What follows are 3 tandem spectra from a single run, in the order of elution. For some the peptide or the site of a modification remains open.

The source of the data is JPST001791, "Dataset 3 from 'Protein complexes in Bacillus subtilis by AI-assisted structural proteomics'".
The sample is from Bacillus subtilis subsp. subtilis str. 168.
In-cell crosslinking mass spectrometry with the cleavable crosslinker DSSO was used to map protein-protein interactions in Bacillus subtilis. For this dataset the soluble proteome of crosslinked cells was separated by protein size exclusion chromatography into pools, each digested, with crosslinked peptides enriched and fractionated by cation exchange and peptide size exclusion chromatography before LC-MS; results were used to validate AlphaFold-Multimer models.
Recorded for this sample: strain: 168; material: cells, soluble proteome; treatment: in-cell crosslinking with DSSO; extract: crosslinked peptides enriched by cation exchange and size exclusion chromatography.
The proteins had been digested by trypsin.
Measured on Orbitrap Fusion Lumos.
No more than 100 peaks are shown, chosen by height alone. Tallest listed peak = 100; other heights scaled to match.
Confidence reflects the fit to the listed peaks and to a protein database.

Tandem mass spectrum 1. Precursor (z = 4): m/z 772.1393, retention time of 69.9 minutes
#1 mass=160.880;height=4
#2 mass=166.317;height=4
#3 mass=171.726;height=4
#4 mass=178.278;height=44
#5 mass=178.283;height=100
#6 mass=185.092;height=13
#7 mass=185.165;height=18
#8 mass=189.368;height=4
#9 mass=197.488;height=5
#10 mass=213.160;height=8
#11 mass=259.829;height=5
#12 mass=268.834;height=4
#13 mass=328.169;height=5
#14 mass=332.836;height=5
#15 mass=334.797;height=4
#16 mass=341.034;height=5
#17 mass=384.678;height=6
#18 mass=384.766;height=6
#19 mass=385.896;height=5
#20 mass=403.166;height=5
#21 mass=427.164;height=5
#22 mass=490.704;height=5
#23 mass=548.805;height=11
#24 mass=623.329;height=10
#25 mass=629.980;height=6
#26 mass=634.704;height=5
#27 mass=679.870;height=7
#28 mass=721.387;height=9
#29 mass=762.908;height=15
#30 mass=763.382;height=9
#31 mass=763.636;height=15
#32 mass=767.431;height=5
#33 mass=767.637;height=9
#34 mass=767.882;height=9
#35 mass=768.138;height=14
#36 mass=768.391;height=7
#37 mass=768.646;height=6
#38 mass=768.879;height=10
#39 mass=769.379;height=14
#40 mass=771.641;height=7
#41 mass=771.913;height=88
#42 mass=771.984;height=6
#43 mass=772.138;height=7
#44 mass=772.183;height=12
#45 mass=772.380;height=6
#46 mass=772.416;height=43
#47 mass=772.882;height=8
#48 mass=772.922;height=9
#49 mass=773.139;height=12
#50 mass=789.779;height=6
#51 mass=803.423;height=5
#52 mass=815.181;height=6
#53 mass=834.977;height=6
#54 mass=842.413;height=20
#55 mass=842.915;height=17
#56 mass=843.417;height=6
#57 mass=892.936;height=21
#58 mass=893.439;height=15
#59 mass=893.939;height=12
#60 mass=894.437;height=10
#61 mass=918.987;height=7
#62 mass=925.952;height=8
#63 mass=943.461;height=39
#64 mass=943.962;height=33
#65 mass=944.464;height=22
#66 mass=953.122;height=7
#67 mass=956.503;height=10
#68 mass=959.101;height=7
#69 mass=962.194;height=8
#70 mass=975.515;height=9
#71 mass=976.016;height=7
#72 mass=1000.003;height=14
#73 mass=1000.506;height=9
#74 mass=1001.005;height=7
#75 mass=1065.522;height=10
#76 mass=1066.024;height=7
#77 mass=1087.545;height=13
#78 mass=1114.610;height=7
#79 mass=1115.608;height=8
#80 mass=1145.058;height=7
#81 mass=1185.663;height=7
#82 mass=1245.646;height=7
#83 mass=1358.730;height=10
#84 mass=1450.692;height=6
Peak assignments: 943.46 y(16)²⁺; 943.96 y(16)²⁺ isotope; 944.46 y(16)²⁺ 2nd isotope; 892.94 y(15)²⁺; 842.41 y(14)²⁺; 185.17 a(2); 842.92 y(14)²⁺ isotope; 893.44 y(15)²⁺ isotope; 1000.00 y(17)²⁺; 769.38 y(13)²⁺ isotope; 768.14 parent-NH3⁴⁺ isotope; 1087.55 b(10); 893.94 y(15)²⁺ 2nd isotope; 1065.52 y(18)²⁺; 768.88 y(13)²⁺; 894.44 y(15)²⁺ 3rd isotope; 956.50 b(9); 763.38 y(20)³⁺; 767.64 parent-H2O⁴⁺; 1000.51 y(17)²⁺ isotope; 767.88 parent-NH3⁴⁺; 213.16 b(2); 772.14 parent⁴⁺; 1001.01 y(17)²⁺ 2nd isotope; 1066.02 y(18)²⁺ isotope; 768.39 parent-NH3⁴⁺ 2nd isotope; 768.65 parent-NH3⁴⁺ 3rd isotope; 843.42 y(14)²⁺ 2nd isotope
Putative IDs: {"LVEVQQTSAMLTTFNEVDMTAVM[+15.9949]NLRK": 0.45, "LVEVQQTSAMLTTFNEVDM[+15.9949]TAVMNLRK": 0.40}
The site of the modification is ambiguous.
Protein's organism: Bacillus subtilis
Measured neutral mass: 3084.528 Da

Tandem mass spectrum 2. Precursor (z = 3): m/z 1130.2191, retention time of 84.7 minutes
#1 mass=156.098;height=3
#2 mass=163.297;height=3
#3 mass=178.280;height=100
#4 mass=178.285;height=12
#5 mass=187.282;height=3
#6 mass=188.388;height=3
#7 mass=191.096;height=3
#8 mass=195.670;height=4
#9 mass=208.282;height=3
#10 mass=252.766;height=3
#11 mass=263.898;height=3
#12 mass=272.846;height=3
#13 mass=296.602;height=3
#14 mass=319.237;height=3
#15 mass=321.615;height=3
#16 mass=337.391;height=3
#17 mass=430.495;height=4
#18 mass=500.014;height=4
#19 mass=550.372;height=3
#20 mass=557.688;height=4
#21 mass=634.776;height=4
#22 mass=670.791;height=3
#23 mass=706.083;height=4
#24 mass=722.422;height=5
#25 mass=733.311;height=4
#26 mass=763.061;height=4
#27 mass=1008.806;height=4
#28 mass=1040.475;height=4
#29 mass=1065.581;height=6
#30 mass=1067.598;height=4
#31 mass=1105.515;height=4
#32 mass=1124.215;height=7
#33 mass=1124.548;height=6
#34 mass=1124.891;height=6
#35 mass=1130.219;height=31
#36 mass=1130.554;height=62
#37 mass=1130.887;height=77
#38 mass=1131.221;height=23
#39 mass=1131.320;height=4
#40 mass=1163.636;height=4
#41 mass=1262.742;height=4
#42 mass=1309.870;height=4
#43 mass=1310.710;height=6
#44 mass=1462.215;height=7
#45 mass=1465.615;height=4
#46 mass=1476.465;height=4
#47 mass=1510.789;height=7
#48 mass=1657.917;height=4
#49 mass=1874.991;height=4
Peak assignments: 1130.89 parent³⁺ 2nd isotope; 1130.55 parent³⁺ isotope; 1130.22 parent³⁺; 1131.22 parent³⁺ 3rd isotope; 1510.79 y(13); 1124.22 parent-H2O³⁺; 1124.89 parent-H2O³⁺ 2nd isotope; 1310.71 y(11); 1124.55 parent-H2O³⁺ isotope; 722.42 y(6); 1163.64 y(10); 191.10 y(3)-H2O²⁺
Putative IDs: {"ESHLAM[+15.9949]EMLYDAGIITSAEFVEVNPILDHK": 0.30, "ESHLAMEM[+15.9949]LYDAGIITSAEFVEVNPILDHK": 0.30, "other": 0.40}
The site of the modification is ambiguous.
Measured neutral mass: 3387.635 Da

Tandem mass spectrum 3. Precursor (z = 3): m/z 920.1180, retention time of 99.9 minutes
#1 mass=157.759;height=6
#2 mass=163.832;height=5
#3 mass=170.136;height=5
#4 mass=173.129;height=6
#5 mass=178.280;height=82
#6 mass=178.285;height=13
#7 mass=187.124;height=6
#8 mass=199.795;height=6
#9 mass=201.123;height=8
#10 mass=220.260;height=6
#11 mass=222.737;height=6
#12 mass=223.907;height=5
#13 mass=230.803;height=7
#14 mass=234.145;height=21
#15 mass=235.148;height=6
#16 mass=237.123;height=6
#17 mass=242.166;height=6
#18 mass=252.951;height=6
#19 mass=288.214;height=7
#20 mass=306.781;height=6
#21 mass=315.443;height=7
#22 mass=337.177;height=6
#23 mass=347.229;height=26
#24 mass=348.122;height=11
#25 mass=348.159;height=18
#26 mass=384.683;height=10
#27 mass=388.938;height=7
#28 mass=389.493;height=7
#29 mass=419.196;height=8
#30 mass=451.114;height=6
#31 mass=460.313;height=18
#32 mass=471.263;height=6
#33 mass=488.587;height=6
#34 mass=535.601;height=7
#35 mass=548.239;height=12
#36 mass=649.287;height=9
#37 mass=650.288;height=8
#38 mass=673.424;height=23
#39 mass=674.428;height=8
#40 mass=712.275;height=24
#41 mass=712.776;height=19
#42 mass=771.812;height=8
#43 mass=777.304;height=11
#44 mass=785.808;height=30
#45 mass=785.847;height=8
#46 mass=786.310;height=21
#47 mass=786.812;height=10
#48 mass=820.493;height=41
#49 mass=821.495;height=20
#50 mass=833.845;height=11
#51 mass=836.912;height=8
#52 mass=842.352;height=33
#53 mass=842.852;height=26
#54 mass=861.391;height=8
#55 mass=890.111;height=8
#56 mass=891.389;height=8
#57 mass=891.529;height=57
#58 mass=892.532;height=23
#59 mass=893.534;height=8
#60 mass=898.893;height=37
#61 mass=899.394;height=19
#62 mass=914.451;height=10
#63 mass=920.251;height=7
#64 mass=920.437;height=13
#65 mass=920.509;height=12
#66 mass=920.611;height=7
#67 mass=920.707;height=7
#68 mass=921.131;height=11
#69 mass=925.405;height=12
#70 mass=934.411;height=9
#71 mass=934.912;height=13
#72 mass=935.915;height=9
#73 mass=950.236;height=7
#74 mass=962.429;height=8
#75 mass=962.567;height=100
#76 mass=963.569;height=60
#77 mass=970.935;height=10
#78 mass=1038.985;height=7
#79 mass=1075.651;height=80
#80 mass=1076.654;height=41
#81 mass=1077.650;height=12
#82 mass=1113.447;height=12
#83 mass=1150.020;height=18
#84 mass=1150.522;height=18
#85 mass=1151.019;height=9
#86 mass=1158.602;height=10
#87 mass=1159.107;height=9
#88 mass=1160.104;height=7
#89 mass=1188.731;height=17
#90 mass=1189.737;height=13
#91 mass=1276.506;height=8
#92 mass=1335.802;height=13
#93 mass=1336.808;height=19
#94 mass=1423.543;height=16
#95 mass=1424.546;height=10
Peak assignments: no assignments
Putative IDs: unidentified
Measured neutral mass: 2757.332 Da